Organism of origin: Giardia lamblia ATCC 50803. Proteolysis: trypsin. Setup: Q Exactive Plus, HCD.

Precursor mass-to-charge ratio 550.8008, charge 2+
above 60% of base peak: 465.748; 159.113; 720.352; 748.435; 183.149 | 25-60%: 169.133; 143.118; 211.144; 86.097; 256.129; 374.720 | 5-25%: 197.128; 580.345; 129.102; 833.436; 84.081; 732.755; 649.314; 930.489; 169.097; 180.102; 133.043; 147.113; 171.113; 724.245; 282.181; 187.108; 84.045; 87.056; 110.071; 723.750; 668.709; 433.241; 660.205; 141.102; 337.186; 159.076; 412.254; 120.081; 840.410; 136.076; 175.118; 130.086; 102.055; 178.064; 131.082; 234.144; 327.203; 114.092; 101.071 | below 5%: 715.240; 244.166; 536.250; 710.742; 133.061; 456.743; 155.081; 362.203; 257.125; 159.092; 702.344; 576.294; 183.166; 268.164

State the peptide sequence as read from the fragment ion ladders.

The precursor ion at m/z 550.8008 carries charge 2+, so its neutral mass is 1099.587 Da.

From the C-terminus, the y series, with water plus one proton (19.018) as its origin:
y1 147.113: +128.095 = K
y2 234.144: +87.031 = S
y3 362.203: +128.059 = Q
y4 433.241: +71.038 = A
y6 649.314: +216.073 = a gap (could be D + T, or E + S, in either order)
y7 720.352: +71.038 = A
y8 833.436: +113.084 = L/I
y9 930.489: +97.053 = P
Going from the last y ion to the whole peptide (MH+): 170.11 = a gap (could be A + V, or G + L/I, in either order)

Take a proton (1.007) as the start and read the b series from the N-terminus:
b2 171.113: +170.106 = a gap (could be A + V, or G + L/I, in either order)
b3 268.164: +97.051 = P

That gives [170.106]PLA[216.073]AQSK; these steps do not settle the rest. L = Leu or Ile.

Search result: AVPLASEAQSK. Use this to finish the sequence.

170.106 = AV (calculated 170.106)
216.073 = SE (calculated 216.075)
Calculated mass 1099.587 Da; observed 1099.587 Da.

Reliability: 99%
Matched peaks: 147.113: y1, 234.144: y2, 362.203: y3, 433.241: y4, 649.314: y6, 720.352: y7, 833.436: y8, 930.489: y9, 465.748: y9 2+, 171.113: b2, 268.164: b3, 129.102: y1-H2O, 130.086: y1-NH3, 702.344: y7-H2O, 456.743: y9-H2O 2+, 143.118: a2, 282.181: int PLA, 84.045: immonium E-H2O, 84.081: immonium K-NH3, 86.097: immonium L/I, 101.071: immonium Q, 102.055: immonium E